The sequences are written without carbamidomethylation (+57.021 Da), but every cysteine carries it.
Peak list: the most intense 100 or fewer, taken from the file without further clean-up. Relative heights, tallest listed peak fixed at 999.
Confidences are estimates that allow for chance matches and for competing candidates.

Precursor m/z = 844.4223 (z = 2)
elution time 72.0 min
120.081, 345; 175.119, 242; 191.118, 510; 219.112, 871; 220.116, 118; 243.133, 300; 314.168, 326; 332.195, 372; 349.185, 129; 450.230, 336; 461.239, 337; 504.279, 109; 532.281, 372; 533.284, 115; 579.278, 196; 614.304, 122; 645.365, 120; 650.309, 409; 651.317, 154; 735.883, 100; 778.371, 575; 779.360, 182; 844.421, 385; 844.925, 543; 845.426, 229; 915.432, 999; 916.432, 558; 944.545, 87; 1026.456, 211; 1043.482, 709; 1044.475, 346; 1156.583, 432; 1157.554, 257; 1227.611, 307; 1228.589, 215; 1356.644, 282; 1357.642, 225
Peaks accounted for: {"175.119": "y1+ +R", "349.185": "y3+ +SS", "450.230": "y4+ +T", "579.278": "y5+ +E", "650.309": "y6+ +A", "778.371": "y7+ +Q", "915.432": "y8+ +H", "1043.482": "y9+ +Q", "1156.583": "y10+ +L", "1227.611": "y11+ +A", "614.304": "y11++", "1356.644": "y12+ +E", "219.112": "b2+ +AF", "332.195": "b3+ +L", "461.239": "b4+ +E", "532.281": "b5+ +A", "645.365": "b6+ +L", "1026.456": "y9-NH3+", "191.118": "a2+", "504.279": "a5+", "844.421": "precursor++", "243.133": "internal LE", "120.081": "immonium F", "220.116": "b2+ M+1", "533.284": "b5+ M+1", "651.317": "y6+ M+1", "844.925": "precursor++ M+1", "845.426": "precursor++ M+2", "916.432": "y8+ M+1", "1357.642": "y12+ M+1"}
Match: AFLEALQHQAETSSR (99%)
Modifications: none | Formula: C72H114N22O25 | Theoretical neutral mass: 1686.8325 Da | Mass error: -1.5 ppm | Share of listed intensity explained: 88% | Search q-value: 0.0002 | Species: Rattus norvegicus | Neutral mass: 1686.830 Da | Order not fixed by the main ion series: A1-F2

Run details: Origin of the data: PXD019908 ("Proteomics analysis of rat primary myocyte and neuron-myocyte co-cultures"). Organism of origin: Rattus norvegicus. The sample: material: neonatal cardiomyocyte and sympathetic neuron co-culture cells; treatment: co-culture with sympathetic stellate neurons. Digestion: trypsin. Note that the instrument was Q Exactive.